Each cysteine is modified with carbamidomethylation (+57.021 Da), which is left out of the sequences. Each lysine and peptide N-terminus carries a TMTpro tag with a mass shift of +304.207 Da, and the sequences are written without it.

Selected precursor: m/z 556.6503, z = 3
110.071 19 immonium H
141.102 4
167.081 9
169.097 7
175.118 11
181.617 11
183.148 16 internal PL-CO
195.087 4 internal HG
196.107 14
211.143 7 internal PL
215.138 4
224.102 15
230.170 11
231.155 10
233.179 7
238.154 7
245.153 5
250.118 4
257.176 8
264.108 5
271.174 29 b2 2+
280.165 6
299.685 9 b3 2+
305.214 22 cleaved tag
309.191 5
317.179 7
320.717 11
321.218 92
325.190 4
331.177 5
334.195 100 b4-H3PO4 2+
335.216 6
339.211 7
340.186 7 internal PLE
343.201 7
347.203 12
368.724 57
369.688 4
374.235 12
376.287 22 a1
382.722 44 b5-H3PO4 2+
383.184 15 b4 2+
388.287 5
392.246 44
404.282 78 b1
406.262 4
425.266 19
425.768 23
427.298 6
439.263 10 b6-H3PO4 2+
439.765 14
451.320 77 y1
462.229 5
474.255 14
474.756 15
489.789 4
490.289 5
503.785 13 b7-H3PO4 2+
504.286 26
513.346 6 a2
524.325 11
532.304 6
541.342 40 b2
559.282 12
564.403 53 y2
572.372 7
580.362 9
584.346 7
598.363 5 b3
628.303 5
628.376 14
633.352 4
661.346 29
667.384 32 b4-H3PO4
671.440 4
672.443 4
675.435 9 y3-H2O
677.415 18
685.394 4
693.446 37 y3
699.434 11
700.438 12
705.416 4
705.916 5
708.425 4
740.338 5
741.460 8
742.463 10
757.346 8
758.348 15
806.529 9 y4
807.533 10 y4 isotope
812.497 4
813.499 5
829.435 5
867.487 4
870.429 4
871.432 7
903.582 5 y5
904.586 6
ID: VHGS[+79.9663]PLELK (confidence 99%)
PTMs: phosphorylation on S4; Chemical formula: C60[13C]14H125N14[15N]4O22P; Monoisotopic mass: 1666.9305 Da; Mass error: -0.8 ppm; Intensity explained: 46%; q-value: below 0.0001; Taxon: Homo sapiens; Neutral mass: 1666.929 Da; Order not shown by the fragments: none

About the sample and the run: Derived from Homo sapiens. Experimental condition: strain: RPE1; material: cells; tmt mix: wild type and Cdh1 mutant, barasertib and untreated. The protease here was trypsin. Fragmentation by HCD; spectra measured on Orbitrap Eclipse.